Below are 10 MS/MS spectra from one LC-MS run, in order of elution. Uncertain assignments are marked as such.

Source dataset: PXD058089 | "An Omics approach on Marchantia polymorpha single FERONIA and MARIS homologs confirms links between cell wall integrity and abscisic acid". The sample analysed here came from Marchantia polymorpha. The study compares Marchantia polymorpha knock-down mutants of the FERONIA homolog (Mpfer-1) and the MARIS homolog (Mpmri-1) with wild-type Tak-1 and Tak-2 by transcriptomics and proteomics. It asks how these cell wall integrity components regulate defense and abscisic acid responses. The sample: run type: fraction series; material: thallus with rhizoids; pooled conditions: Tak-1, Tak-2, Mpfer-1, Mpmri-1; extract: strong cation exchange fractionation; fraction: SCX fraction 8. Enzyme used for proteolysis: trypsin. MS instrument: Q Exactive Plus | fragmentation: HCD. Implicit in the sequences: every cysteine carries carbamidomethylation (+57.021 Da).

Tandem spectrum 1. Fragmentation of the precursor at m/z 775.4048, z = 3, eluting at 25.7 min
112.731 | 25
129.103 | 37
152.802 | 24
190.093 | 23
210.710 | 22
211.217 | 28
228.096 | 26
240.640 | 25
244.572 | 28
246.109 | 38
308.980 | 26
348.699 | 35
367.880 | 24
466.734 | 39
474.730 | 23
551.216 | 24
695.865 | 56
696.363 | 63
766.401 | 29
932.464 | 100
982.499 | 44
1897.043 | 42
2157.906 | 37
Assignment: SSAIEESPKPVHKPAGPTSSSTK isolated at M+2
Confidence in the match: 60%
Neutral mass: 2323.193 Da (M+2 peak)
Fragment matches: y(10) = 932.46, y(10)^2 = 466.73, y(19)^2 = 982.50, b(3) = 246.11, b(13)^2 = 695.87, y(1)-H2O = 129.10, b(3)-H2O = 228.10, b(13)^2 isotope = 696.36

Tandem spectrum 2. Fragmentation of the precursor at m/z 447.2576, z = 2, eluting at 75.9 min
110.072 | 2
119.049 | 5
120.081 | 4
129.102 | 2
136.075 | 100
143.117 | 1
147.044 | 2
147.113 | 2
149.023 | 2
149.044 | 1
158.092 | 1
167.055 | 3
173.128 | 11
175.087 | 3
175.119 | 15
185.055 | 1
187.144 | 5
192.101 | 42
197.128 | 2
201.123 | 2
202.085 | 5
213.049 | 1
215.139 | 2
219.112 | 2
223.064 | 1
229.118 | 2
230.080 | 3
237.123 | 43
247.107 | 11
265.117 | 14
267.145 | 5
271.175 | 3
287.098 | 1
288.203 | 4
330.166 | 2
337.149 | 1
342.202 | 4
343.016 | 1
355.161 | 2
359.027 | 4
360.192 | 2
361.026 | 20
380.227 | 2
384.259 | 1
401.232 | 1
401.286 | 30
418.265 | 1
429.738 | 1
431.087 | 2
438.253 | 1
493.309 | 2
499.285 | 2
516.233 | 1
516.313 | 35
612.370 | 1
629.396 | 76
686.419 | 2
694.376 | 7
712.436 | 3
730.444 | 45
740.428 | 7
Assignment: YTLN(deam)LLR
Confidence in the match: 99%
Modifications: deamidation on N4
Matched intensity: 73%
Source protein: Fructose-bisphosphate aldolase (AXG93_4542s1060, A0A176W271)
Neutral mass: 892.501 Da
Fragment matches: y(1) = 175.12, y(2) = 288.20, y(3) = 401.29, y(4) = 516.31, y(5) = 629.40, y(6) = 730.44, b(2) = 265.12, y(1)-NH3 = 158.09, y(2)-NH3 = 271.18, y(3)-NH3 = 384.26, y(4)-NH3 = 499.29, y(5)-NH3 = 612.37, y(6)-H2O = 712.44, b(2)-H2O = 247.11, b(3)-H2O = 360.19, a(2) = 237.12, precursor-H2O^2 = 438.25, internal TL-CO = 187.14, internal TL-H2O = 197.13, internal LN(deam)-CO = 201.12, internal TL = 215.14, internal LN(deam) = 229.12, internal TLN(deam) = 330.17, internal LN(deam)L = 342.20, Imm-Y = 136.08

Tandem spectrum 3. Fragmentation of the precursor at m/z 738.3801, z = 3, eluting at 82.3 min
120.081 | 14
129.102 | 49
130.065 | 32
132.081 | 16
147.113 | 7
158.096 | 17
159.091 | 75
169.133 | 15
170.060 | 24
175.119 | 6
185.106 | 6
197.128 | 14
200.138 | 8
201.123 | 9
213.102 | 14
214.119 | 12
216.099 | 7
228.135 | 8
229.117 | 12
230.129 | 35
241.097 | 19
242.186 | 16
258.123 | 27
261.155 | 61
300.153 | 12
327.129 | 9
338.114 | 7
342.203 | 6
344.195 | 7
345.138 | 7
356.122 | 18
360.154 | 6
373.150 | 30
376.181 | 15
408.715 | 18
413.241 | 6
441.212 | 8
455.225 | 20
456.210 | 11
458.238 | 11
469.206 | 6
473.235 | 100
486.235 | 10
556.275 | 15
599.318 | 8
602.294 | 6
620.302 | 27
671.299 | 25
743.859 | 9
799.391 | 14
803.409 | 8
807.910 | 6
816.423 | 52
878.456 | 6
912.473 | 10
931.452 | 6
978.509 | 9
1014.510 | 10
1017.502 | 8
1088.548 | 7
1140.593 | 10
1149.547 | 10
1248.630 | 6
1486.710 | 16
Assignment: WADILKPGSVNTDPVFPN(deam)NK
Confidence in the match: 90%
Alternative assignments: WADILKPGSVNTDPVFPNN(deam)K (confidence 5%)
Localization is not certain.
Modifications: deamidation on N18
Matched intensity: 73%
Source protein: Chlorophyll a-b binding protein, chloroplastic (AXG93_223s1010, A0A176W799)
Neutral mass: 2212.118 Da
Fragment matches, assuming the first: y(1) = 147.11, y(2) = 261.16, y(3) = 376.18, y(4) = 473.24, y(5) = 620.30, y(7) = 816.42, y(7)^2 = 408.72, y(8) = 931.45, y(14) = 1486.71, y(14)^2 = 743.86, y(15)^2 = 807.91, y(18)^2 = 978.51, b(2) = 258.12, b(3) = 373.15, b(4) = 486.24, b(5) = 599.32, y(1)-H2O = 129.10, y(4)-H2O = 455.23, y(4)-NH3 = 456.21, y(7)-NH3 = 799.39, y(17)-NH3^2 = 912.47, a(2) = 230.13, a(4) = 458.24, internal PV-CO = 169.13, internal PV = 197.13, internal DI-CO = 201.12, internal VN = 214.12, internal NT = 216.10, internal DI = 229.12, internal LK = 242.19, internal ADI = 300.15, internal PN(deam)N = 327.13, internal DIL = 342.20, internal PVF = 344.20, internal FPN(deam) = 360.15, internal ADIL = 413.24, internal PVFPN(deam) = 556.28, Imm-F = 120.08, Imm-W = 159.09

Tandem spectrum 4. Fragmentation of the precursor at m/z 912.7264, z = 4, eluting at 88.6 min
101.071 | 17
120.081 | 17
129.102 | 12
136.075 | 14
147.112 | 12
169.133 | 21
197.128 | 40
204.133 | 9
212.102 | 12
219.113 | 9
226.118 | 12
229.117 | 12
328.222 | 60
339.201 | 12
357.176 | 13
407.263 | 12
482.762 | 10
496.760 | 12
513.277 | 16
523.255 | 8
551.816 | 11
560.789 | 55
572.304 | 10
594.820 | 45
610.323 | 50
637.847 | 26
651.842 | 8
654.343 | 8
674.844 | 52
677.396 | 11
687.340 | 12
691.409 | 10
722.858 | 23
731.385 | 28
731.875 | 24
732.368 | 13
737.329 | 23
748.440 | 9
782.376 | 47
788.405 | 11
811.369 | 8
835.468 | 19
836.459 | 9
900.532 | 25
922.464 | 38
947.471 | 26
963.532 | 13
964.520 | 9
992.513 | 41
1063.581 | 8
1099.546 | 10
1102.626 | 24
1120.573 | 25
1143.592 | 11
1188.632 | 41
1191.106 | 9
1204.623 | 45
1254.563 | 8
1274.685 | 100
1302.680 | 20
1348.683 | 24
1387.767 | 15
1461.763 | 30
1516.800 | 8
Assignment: FAAEEFKVPPSTSAIITNDGVGINPQQSAGNVFLK isolated at M+1
Confidence in the match: 90%
Modifications: none
Matched intensity: 31%
Source protein: Ubiquitin-fold modifier 1 (MARPO_0081s0039, A0A2R6WKE2)
Neutral mass: 3646.876 Da (M+1 peak)
Fragment matches: y(1) = 147.11, y(3) = 407.26, y(3)^2 = 204.13, y(6) = 677.40, y(6)^2 = 339.20, y(7) = 748.44, y(8) = 835.47, y(9) = 963.53, y(11) = 1188.63, y(11)^2 = 594.82, y(12) = 1302.68, y(12)^2 = 651.84, y(33)^3 = 1143.59, b(2) = 219.11, b(8) = 922.46, b(15)^2 = 788.41, y(1)-H2O = 129.10, b(10)-NH3 = 1099.55, b(13)-H2O^2 = 687.34, b(14)-H2O^2 = 722.86, internal IIT = 328.22, Imm-Q = 101.07, Imm-F = 120.08

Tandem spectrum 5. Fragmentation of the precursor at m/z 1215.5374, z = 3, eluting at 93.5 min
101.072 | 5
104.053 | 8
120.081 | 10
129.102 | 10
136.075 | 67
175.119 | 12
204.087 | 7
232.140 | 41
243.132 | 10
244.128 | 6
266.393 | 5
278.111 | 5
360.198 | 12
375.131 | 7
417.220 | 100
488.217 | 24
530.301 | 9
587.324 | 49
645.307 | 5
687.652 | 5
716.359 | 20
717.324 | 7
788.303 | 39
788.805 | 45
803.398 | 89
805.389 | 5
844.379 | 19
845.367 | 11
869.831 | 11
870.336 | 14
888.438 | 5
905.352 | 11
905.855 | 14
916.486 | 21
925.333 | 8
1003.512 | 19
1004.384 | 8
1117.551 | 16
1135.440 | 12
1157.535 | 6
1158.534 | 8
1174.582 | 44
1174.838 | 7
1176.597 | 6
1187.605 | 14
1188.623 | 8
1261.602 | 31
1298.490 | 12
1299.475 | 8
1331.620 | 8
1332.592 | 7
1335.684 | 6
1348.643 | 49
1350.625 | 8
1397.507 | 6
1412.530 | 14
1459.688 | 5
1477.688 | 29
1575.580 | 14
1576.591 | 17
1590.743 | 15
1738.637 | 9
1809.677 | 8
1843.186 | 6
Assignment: IGMADPMGACMYNYYASGVLESSGNSISEGIGQGR isolated at M+2
Confidence in the match: 95%
Alternative assignments: IGMADPMGACMYN(deam)YYASGVLESSGNSISEGIGQGR isolated at M+1 (confidence 5%)
The extra dalton could be deamidation or an isotope peak.
Modifications: only the fixed ones
Matched intensity: 73%
Neutral mass: 3643.590 Da (M+2 peak)
Fragment matches, assuming the first: y(1) = 175.12, y(2) = 232.14, y(3) = 360.20, y(4) = 417.22, y(5) = 530.30, y(6) = 587.32, y(7) = 716.36, y(8) = 803.40, y(9) = 916.49, y(10) = 1003.51, y(11) = 1117.55, y(12) = 1174.58, y(13) = 1261.60, y(14) = 1348.64, y(15) = 1477.69, y(16) = 1590.74, b(5) = 488.22, b(9) = 844.38, b(10) = 1004.38, b(11) = 1135.44, b(12) = 1298.49, b(13) = 1412.53, b(14) = 1575.58, b(16) = 1809.68, y(12)-NH3 = 1157.54, y(14)-NH3 = 1331.62, y(15)-H2O = 1459.69, internal LE = 243.13, internal SGV = 244.13, internal YN = 278.11, internal GMAD = 375.13, Imm-M = 104.05, Imm-Y = 136.08, y(12)-NH3 isotope = 1158.53, b(14) isotope = 1576.59

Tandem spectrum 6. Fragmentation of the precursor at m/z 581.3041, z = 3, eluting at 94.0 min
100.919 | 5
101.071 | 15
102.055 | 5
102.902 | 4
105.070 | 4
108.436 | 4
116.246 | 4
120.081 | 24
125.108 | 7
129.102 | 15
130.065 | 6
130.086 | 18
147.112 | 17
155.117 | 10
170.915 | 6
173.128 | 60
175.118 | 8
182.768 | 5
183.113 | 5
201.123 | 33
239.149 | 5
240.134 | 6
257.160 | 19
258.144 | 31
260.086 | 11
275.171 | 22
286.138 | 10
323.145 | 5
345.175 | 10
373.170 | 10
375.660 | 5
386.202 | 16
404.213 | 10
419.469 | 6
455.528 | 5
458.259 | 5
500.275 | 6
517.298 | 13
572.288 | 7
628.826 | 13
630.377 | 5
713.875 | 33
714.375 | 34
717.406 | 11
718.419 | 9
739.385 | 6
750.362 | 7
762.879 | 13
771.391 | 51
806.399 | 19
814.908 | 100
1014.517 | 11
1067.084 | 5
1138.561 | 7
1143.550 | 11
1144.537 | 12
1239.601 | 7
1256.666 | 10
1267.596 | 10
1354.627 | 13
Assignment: LSDGLLEFQSLLEQK plus a sodium ion in place of a proton (+21.982 Da), site not determined
Confidence in the match: 90%
Neutral mass: 1740.890 Da
Fragment matches: y(1) = 147.11, y(2) = 275.17, y(3) = 404.21, y(4) = 517.30, y(5) = 630.38, y(6) = 717.41, y(9) = 1143.55, y(9)^2 = 572.29, y(10)^2 = 628.83, y(12)^2 = 713.88, y(13)^2 = 771.39, y(14)^2 = 814.91, b(2) = 201.12, b(4) = 373.17, b(7) = 750.36, y(1)-H2O = 129.10, y(1)-NH3 = 130.09, y(2)-H2O = 257.16, y(2)-NH3 = 258.14, y(3)-H2O = 386.20, y(4)-NH3 = 500.28, y(13)-NH3^2 = 762.88, y(14)-NH3^2 = 806.40, b(2)-H2O = 183.11, a(2) = 173.13, a(4) = 345.18, internal SDG = 260.09, internal DGL = 286.14, Imm-Q = 101.07, Imm-E = 102.06, Imm-F = 120.08, y(12)^2 isotope = 714.38

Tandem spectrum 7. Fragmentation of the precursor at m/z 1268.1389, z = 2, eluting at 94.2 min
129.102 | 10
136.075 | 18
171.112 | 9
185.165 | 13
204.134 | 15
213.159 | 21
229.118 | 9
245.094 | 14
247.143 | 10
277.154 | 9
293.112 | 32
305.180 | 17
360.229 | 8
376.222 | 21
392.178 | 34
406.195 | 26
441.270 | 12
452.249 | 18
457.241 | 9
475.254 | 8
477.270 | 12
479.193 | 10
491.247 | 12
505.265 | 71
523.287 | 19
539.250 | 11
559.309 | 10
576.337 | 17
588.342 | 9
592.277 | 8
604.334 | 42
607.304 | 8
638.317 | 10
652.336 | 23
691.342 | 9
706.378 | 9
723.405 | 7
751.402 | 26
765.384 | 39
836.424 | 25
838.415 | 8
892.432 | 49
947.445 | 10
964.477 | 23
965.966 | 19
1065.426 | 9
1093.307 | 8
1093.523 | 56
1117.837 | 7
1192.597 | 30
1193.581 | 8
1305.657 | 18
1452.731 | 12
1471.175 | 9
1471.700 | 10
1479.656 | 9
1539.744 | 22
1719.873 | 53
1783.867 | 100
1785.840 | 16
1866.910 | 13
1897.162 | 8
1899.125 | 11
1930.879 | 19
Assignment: VLYEVFPM(ox)SFLVEQAGGQAFTGK isolated at M+1
Confidence in the match: 95%
Modifications: oxidation on M8
Matched intensity: 78%
Source protein: Fructose-1,6-bisphosphatase, cytosolic (AXG93_4491s1030, A0A176WS00)
Neutral mass: 2534.263 Da (M+1 peak)
Fragment matches: y(2) = 204.13, y(3) = 305.18, y(4) = 452.25, y(5) = 523.29, y(8) = 765.38, y(9) = 836.42, y(10) = 964.48, y(11) = 1093.52, y(12) = 1192.60, y(13) = 1305.66, y(14) = 1452.73, y(17) = 1783.87, y(17)^2 = 892.43, y(18)^2 = 965.97, b(2) = 213.16, b(3) = 376.22, b(4) = 505.27, b(5) = 604.33, b(6) = 751.40, y(1)-H2O = 129.10, y(7)-NH3 = 691.34, y(10)-NH3 = 947.45, y(17)-CH4SO = 1719.87, b(17)-NH3 = 1866.91, a(2) = 185.17, a(4) = 477.27, a(5) = 576.34, a(6) = 723.41, internal EV = 229.12, internal PM(ox) = 245.09, internal VF = 247.14, internal LY = 277.15, internal YE = 293.11, internal FLV = 360.23, internal YEV = 392.18, internal LYE = 406.20, internal FPM(ox)S = 479.19, internal YEVF = 539.25, internal PM(ox)SFL = 592.28, Imm-Y = 136.08

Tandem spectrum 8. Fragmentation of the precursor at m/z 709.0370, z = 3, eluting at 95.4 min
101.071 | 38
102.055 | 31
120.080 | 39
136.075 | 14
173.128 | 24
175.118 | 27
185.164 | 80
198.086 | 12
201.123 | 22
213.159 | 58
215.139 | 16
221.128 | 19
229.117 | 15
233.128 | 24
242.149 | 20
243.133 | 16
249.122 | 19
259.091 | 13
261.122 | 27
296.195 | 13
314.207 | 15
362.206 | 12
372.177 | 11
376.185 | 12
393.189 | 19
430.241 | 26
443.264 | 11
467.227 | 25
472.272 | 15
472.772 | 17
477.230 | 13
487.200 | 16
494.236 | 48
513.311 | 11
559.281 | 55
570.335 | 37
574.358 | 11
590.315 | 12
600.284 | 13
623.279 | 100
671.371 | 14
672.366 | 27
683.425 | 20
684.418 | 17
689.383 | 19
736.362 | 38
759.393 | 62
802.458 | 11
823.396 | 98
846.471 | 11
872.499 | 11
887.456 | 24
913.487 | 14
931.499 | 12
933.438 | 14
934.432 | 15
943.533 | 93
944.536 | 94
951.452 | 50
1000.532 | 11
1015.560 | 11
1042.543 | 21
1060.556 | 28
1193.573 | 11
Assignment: VLTFLDLEEIQSIETAM(ox)R isolated at M+1
Confidence in the match: 99%
Modifications: oxidation on M17
Matched intensity: 72%
Neutral mass: 2124.089 Da (M+1 peak)
Fragment matches: y(1) = 175.12, y(3) = 393.19, y(4) = 494.24, y(5) = 623.28, y(6) = 736.36, y(7) = 823.40, y(8) = 951.45, y(10) = 1193.57, b(2) = 213.16, b(3) = 314.21, b(5) = 574.36, b(6) = 689.38, b(9) = 1060.56, y(4)-CH4SO = 430.24, y(5)-CH4SO = 559.28, y(6)-CH4SO = 672.37, y(7)-CH4SO = 759.39, y(8)-CH4SO = 887.46, y(8)-H2O = 933.44, y(8)-NH3 = 934.43, y(8)-H2O^2 = 467.23, y(9)-CH4SO = 1000.53, b(3)-H2O = 296.20, b(4)-H2O = 443.26, b(6)-H2O = 671.37, b(9)-H2O = 1042.54, a(2) = 185.16, internal SI-CO = 173.13, internal SI = 201.12, internal LT = 215.14, internal TF-CO = 221.13, internal LD = 229.12, internal IQ = 242.15, internal LE = 243.13, internal TF = 249.12, internal EE = 259.09, internal LTF = 362.21, internal LEE = 372.18, internal FLD = 376.19, internal TFLD = 477.23, internal DLEE = 487.20, Imm-Q = 101.07, Imm-E = 102.06, Imm-F = 120.08

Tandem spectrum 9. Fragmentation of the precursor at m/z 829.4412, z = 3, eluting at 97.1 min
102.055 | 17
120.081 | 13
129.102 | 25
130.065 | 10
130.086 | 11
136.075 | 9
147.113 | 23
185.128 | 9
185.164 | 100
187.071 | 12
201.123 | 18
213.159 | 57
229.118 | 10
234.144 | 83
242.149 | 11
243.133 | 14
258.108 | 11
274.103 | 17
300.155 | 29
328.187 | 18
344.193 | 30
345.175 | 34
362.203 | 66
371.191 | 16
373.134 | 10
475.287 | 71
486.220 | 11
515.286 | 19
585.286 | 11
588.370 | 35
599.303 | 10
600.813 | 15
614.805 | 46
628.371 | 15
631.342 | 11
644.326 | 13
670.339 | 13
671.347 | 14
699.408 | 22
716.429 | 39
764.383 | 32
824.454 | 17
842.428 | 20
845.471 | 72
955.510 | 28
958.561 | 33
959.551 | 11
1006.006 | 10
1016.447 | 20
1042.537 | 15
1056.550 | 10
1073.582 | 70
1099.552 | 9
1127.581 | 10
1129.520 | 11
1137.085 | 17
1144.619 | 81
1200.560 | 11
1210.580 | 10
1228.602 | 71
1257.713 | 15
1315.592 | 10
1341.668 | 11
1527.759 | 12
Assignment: LVDEQKELSGEIADLEQLLQSK isolated at M+1
Confidence in the match: 99%
Modifications: none
Matched intensity: 85%
Source protein: DNA gyrase subunit A, chloroplastic/mitochondrial (AXG93_3218s1270, A0A176WHT3)
Neutral mass: 2485.302 Da (M+1 peak)
Fragment matches: y(1) = 147.11, y(2) = 234.14, y(3) = 362.20, y(4) = 475.29, y(5) = 588.37, y(6) = 716.43, y(7) = 845.47, y(8) = 958.56, y(9) = 1073.58, y(10) = 1144.62, y(11) = 1257.71, y(20)^2 = 1137.09, b(2) = 213.16, b(3) = 328.19, b(5) = 585.29, b(7) = 842.43, b(8) = 955.51, b(9) = 1042.54, b(10) = 1099.55, b(11) = 1228.60, b(11)^2 = 614.81, b(12)^2 = 671.35, b(14) = 1527.76, b(14)^2 = 764.38, b(18)^2 = 1006.01, y(1)-H2O = 129.10, y(1)-NH3 = 130.09, y(3)-H2O = 344.19, y(3)-NH3 = 345.18, y(6)-NH3 = 699.41, y(9)-NH3 = 1056.55, a(2) = 185.16, internal IA = 185.13, internal GE = 187.07, internal LS = 201.12, internal DL = 229.12, internal QL = 242.15, internal EL = 243.13, internal EQ = 258.11, internal SGE = 274.10, internal GEI = 300.16, internal LEQ = 371.19, internal DEQ = 373.13, internal DLEQ = 486.22, Imm-E = 102.06

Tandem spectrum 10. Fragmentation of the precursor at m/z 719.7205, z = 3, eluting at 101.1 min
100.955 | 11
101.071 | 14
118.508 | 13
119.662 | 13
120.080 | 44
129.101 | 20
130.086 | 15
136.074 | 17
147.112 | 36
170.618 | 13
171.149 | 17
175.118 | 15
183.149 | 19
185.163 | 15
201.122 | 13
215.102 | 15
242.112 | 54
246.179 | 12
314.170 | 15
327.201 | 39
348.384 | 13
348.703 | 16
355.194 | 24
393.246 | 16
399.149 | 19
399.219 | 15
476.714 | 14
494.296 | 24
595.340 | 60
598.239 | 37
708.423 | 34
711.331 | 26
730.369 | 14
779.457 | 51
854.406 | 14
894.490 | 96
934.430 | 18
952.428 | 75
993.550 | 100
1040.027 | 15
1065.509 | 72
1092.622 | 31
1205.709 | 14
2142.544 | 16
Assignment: SGPLPDADAQLVVDALTTFVK
Confidence in the match: 99%
Modifications: none
Matched intensity: 78%
Source protein: Uncharacterized protein (MARPO_0112s0050, A0A2R6WC40)
Neutral mass: 2156.140 Da
Fragment matches: y(1) = 147.11, y(2) = 246.18, y(3) = 393.25, y(4) = 494.30, y(5) = 595.34, y(6) = 708.42, y(7) = 779.46, y(8) = 894.49, y(9) = 993.55, y(10) = 1092.62, y(11) = 1205.71, b(3) = 242.11, b(4) = 355.19, b(10) = 952.43, b(11) = 1065.51, y(1)-H2O = 129.10, y(1)-NH3 = 130.09, b(10)-H2O = 934.43, a(4) = 327.20, internal VD = 215.10, internal VVD = 314.17, internal PDAD = 399.15, internal VDAL = 399.22, internal PDADAQ = 598.24, Imm-Q = 101.07, Imm-F = 120.08